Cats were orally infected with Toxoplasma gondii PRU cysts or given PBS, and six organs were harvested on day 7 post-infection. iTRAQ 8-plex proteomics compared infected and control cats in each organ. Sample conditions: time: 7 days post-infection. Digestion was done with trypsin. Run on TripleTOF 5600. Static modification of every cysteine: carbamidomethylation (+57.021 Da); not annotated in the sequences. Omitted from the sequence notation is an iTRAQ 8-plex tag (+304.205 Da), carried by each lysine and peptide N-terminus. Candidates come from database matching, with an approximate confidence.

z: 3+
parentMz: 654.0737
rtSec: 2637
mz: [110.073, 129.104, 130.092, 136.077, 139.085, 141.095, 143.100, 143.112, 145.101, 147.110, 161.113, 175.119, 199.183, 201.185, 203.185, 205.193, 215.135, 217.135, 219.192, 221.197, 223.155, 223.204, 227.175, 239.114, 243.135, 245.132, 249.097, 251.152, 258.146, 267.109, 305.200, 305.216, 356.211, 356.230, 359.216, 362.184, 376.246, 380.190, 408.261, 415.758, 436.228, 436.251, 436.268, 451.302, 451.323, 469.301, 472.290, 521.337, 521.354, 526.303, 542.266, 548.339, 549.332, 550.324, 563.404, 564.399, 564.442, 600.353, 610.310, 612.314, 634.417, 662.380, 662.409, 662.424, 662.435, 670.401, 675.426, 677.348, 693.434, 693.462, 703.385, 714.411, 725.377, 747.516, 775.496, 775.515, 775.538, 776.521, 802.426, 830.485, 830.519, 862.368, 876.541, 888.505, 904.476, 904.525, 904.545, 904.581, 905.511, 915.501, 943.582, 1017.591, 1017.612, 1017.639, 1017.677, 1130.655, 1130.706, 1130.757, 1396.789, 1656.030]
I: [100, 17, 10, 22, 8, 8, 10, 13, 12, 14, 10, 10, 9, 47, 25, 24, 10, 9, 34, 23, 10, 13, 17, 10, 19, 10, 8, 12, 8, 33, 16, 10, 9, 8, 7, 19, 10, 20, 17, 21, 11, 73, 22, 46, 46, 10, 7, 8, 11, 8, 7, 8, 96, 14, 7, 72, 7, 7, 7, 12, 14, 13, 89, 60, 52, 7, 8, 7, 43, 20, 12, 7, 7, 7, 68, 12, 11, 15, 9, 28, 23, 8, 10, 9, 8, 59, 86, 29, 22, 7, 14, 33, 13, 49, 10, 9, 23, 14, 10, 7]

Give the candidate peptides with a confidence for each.
- MLLLEILHEIK (confidence 99%)

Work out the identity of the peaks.
| m/z | ion |
|---|---|
| 110.073 | H immonium |
| 380.190 | int LHE |
| 408.261 | a1 |
| 415.758 | y4²⁺ |
| 436.251 | b1 |
| 451.323 | y1 |
| 469.301 | int LLLE |
| 472.290 | y5²⁺ |
| 521.337 | a2 |
| 549.332 | b2 |
| 564.399 | y2 |
| 634.417 | a3 |
| 662.424 | b3 |
| 675.426 | y3-H2O |
| 693.434 | y3 |
| 775.496 | b4 |
| 830.519 | y4 |
| 904.545 | b5 |
| 943.582 | y5 |
| 1017.639 | b6 |
| 1130.706 | b7 |
| 1396.789 | b9 |

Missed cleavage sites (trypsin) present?
No.

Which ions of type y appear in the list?
y1, y2, y3, y4 and y5.

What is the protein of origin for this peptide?
ERO1-like protein alpha (ERO1A, A0ABI7WGJ7), residues 342 to 352.

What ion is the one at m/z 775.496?
m/z 775.496 is due to b4, that is, the first 4 residues (MLLL), charge 1+.